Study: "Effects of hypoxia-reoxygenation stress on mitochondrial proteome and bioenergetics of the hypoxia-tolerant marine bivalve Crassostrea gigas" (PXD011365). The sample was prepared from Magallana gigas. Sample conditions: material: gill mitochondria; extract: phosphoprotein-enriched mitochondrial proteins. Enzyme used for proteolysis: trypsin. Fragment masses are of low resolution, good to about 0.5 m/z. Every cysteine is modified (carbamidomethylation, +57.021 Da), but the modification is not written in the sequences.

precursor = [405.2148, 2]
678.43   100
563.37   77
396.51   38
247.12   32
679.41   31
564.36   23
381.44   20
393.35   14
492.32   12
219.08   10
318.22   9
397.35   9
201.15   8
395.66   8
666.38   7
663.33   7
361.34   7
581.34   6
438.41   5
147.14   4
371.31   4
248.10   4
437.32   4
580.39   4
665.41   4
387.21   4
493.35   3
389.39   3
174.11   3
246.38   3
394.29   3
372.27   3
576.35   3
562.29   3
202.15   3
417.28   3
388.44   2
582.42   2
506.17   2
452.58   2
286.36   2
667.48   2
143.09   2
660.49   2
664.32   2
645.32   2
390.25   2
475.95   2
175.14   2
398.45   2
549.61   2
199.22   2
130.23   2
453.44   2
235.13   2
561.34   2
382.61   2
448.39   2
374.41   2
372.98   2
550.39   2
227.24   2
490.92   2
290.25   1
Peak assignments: 147.14 [y1 +K]; 393.35 [y3 +FV]; 492.32 [y4 +V]; 563.37 [y5 +A]; 678.43 [y6 +D]; 247.12 [b2 +MD]; 318.22 [b3 +A]; 417.28 [b4 +V]; 663.33 [b6 +FV]; 219.08 [a2]; 396.51 [parent-H2O++]; 394.29 [y3 isotope]; 493.35 [y4 isotope]; 664.32 [b6 isotope]; 679.41 [y6 isotope]
Rank 1: MDAVFVK
Reliability: 99%
Modifications: none | Molecular formula: C37H60N8O10S | Precursor mass error: -0.3 ppm | Intensity explained: 65% | Cleavages seen: 5 of 6 | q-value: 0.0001